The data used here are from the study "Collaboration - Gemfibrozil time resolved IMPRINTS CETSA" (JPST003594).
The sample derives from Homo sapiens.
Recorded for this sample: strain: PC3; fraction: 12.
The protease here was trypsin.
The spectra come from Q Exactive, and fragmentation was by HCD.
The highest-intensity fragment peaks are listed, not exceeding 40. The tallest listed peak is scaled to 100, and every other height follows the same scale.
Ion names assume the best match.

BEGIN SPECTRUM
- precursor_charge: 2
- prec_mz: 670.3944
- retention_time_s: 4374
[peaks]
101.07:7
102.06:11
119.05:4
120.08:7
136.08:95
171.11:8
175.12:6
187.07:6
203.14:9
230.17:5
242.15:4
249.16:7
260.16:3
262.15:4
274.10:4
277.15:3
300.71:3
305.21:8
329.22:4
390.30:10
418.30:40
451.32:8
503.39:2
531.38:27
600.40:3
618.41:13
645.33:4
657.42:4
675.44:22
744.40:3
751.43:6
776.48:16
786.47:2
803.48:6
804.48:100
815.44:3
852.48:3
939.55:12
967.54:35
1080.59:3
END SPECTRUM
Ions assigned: 804.48 = b(5) | 136.08 = Y immonium | 418.30 = b(1) | 967.54 = b(6) | 531.38 = b(2) | 675.44 = b(4) | 776.48 = a(5) | 618.41 = b(3) | 939.55 = a(6) | 102.06 = E immonium | 390.30 = a(1) | 203.14 = y(2) | 171.11 = internal IG | 305.21 = cleaved tag | 249.16 = internal YI-CO | 187.07 = internal GE | 242.15 = y(3)-H2O | 657.42 = b(4)-H2O | 274.10 = internal SGE | 260.16 = y(3) | 600.40 = b(3)-H2O | 277.15 = internal YI | 786.47 = b(5)-H2O | 503.39 = a(2)
Putative peptide: [+304.2071]-LISGEYIGAL (confidence 0.99)
Monoisotopic mass: 1338.7720 Da
Precursor error: +1.7 ppm
Bonds covered: 8 of 9
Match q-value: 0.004
Organism: Homo sapiens
Peptide ends: one end was not made by the enzyme